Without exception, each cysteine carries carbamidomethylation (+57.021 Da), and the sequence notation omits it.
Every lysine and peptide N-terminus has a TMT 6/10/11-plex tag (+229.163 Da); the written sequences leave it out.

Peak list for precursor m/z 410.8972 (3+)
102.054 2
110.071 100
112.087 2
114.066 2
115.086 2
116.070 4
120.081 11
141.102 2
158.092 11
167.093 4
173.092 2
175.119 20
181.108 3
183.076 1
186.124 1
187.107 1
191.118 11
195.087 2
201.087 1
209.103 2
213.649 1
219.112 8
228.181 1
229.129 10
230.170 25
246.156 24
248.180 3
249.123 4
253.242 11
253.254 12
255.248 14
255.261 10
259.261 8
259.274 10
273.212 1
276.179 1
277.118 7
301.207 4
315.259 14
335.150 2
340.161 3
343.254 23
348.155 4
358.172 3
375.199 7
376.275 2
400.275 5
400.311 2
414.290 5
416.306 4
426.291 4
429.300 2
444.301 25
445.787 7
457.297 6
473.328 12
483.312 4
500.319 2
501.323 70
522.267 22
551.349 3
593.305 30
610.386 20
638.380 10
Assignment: LTGHAFEAR, 0.99
Modified residues: only the fixed ones | Molecular formula: C52[13C]4H88N15[15N]O15 | Theoretical neutral mass: 1229.6720 Da | Matched intensity: 80% | Bond coverage: 8 of 8 | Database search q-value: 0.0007 | Protein: 3-methylcrotonyl-CoA carboxylase alpha subunit (MGAL_10B020298, A0A8B6HQN1) | Position in protein: 368-376 | Species: Mytilus galloprovincialis | Order not fixed by the main ion series: none
Annotated peaks:
102.054,immonium E
110.071,immonium H
112.087,immonium R-NH3
120.081,immonium F
158.092,y1-NH3
167.093,GH-CO internal
173.092,EA-CO internal
175.119,y1
181.108,HA-CO internal
183.076,EA-H2O internal
191.118,AF-CO internal
195.087,GH internal
201.087,EA internal
209.103,HA internal
219.112,AF internal
229.129,y2-NH3
230.170,whole tag
246.156,y2
249.123,FE-CO internal
277.118,FE internal
315.259,a1
343.254,b1
348.155,AFE internal
358.172,y3-NH3
375.199,y3
416.306,a2
426.291,b2-H2O
444.301,b2
473.328,a3
483.312,b3-H2O
501.323,b3
522.267,y4
593.305,y5
610.386,a4
638.380,b4

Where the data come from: Sampled organism(s): Mytilus galloprovincialis. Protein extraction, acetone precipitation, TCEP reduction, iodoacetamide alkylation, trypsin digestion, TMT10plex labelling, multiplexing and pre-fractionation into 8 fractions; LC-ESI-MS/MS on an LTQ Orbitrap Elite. The sample was digested using trypsin. MS instrument: LTQ Orbitrap Elite.